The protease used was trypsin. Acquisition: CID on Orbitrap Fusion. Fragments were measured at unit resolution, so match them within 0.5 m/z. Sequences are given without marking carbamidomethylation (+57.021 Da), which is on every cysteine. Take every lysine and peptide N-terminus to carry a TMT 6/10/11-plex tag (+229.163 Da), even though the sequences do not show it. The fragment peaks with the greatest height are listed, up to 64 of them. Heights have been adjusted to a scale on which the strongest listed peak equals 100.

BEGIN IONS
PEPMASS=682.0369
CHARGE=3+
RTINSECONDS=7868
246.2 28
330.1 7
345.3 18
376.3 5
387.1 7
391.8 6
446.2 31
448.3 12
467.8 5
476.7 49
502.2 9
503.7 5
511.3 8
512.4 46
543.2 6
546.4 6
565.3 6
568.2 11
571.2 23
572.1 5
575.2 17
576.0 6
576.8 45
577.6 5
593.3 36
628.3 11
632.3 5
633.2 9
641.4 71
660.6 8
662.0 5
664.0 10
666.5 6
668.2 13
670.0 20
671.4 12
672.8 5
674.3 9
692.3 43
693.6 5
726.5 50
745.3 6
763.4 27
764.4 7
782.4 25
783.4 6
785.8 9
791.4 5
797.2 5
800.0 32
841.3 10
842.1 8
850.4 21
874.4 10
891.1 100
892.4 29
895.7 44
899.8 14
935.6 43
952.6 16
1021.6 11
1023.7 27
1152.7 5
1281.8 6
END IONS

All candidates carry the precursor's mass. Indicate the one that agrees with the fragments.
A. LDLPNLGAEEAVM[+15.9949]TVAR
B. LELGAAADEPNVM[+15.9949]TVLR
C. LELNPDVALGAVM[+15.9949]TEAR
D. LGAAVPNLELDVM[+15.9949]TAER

A

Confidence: 99%
Annotated peaks:
y2: 246.2
y3: 345.3
y4: 446.2
y5: 593.3
y6: 692.3
y7: 763.4
y8: 892.4
y9: 1021.6
y9^2: 511.3
b3: 571.2
b5: 782.4
b6: 895.7
b6^2: 448.3
b7: 952.6
b7^2: 476.7
b8: 1023.7
b8^2: 512.4
b9: 1152.7
b9^2: 576.8
b10: 1281.8
b10^2: 641.4
b12^2: 726.5
b13^2: 800.0
b14^2: 850.4
b15^2: 899.8
b16^2: 935.6
y6-H2O: 674.3
y7-H2O: 745.3
y8-H2O: 874.4
y9-H2O^2: 502.2
b15-H2O^2: 891.1
a3: 543.2
y11^2 or y5-H2O: 575.2
b4 or b11-H2O^2: 668.2
b3 isotope: 572.1
b5 isotope: 783.4